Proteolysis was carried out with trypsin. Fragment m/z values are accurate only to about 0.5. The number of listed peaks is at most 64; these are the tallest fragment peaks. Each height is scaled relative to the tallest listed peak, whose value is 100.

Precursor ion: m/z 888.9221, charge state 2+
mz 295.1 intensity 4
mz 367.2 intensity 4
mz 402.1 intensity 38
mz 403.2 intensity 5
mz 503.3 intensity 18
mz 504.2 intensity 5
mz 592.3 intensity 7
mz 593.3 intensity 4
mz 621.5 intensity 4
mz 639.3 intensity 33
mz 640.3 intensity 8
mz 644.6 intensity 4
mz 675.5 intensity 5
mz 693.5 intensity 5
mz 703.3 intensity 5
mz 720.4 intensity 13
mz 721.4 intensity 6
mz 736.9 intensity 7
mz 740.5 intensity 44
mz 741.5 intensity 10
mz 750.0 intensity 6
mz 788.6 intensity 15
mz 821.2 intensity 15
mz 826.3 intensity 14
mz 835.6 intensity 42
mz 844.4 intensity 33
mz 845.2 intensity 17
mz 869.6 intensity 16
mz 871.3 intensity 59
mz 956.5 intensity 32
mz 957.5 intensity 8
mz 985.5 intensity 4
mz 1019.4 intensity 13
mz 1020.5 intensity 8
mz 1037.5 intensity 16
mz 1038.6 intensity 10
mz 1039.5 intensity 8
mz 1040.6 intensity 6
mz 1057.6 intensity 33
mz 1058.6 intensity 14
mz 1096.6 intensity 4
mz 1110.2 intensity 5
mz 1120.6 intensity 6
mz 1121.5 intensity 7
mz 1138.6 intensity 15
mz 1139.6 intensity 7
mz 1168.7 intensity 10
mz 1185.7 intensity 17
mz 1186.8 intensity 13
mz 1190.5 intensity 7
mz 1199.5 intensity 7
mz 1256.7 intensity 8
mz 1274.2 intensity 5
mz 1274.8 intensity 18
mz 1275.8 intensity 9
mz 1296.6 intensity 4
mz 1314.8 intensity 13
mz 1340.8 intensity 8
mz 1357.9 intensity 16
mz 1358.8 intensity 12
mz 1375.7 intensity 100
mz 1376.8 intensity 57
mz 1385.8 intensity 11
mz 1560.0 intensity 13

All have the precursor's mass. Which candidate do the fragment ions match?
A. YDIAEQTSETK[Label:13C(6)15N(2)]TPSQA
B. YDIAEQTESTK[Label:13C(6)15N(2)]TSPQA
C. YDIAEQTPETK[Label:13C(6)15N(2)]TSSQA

Option A: YDIAEQTSETK[Label:13C(6)15N(2)]TPSQA. Ion types: b and y; matched: 23 for A, 21 for B and 14 for C.

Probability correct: 99%
Identified fragments:
y4	402.1
y4 iso1	403.2
y5	503.3
y5 iso1	504.2
b5	592.3
y6-H2O	621.5
y6	639.3
y6 iso1	640.3
y13++	693.5
b6-NH3	703.3
b6	720.4
b6 iso1	721.4
y7	740.5
y7 iso1	741.5
y14++	750.0
b15++	844.4
y8	869.6
y9	956.5
y9 iso1	957.5
b9	1037.5
b9 iso1	1038.6
y10	1057.6
y10 iso1	1058.6
b10-H2O	1120.6
b10-NH3	1121.5
b10	1138.6
b10 iso1	1139.6
y11-NH3	1168.7
y11	1185.7
y11 iso1	1186.8
b11-H2O	1256.7
b11	1274.8
b11 iso1	1275.8
y12-H2O	1296.6
y12	1314.8
b12-H2O	1357.9
b12-H2O iso1	1358.8
b12	1375.7
b12 iso1	1376.8
y13	1385.8